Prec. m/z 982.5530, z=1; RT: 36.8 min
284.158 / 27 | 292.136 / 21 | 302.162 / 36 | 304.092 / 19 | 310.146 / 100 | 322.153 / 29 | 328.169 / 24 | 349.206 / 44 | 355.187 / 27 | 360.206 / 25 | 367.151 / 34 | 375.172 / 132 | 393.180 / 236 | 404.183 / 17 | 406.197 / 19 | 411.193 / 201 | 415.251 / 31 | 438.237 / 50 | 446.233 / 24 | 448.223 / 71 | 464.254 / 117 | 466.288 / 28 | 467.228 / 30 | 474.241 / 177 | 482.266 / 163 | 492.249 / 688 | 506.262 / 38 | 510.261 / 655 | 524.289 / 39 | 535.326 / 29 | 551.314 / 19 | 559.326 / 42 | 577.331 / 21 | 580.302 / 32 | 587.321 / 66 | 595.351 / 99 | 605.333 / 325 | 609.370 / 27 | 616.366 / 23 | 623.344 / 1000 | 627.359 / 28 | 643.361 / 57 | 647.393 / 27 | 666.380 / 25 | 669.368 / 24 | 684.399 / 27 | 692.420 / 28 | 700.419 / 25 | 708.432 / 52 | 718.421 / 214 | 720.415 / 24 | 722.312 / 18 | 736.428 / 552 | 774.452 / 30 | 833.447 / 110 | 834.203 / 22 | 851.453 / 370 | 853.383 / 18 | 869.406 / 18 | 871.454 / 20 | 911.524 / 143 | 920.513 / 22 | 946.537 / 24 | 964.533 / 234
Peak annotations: y3 (360.206), y7 (774.452), b3 (310.146), b4 (411.193), b5 (510.261), b6 (623.344), b7 (736.428), b8 (851.453), b4-H2O (393.180), b5-H2O (492.249), b6-H2O (605.333), b7-H2O (718.421), b8-H2O (833.447), a5 (482.266), a6 (595.351), a7 (708.432), prec-H2O (964.533), int(TTV-H2O) (284.158), int(TTV) (302.162), int(TTVI) (415.251)
Plausible peptides:
  AHTTVIIDL | 99%
Modifications: none; Molecular formula: C44H75N11O14; Calculated mass: 981.5495 Da; Mass error: -3.8 ppm; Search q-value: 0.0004; Protein: All-trans retinoic acid-induced differentiation factor (ATRAID, Q6UW56); Residues: 92-100; Species: Homo sapiens; Measured neutral mass: 981.546 Da; Residues whose order the peaks leave open: A1-H2

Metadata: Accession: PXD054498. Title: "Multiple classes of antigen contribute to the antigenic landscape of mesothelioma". Organism: Homo sapiens. Sample conditions: material: pleural effusion cells; clinical group: epithelioid malignant pleural mesothelioma; extract: HLA class I peptides (W6/32 immunoprecipitation). Digestion: none; peptides measured without protease treatment. Measured on Bruker Daltonics timsTOF series.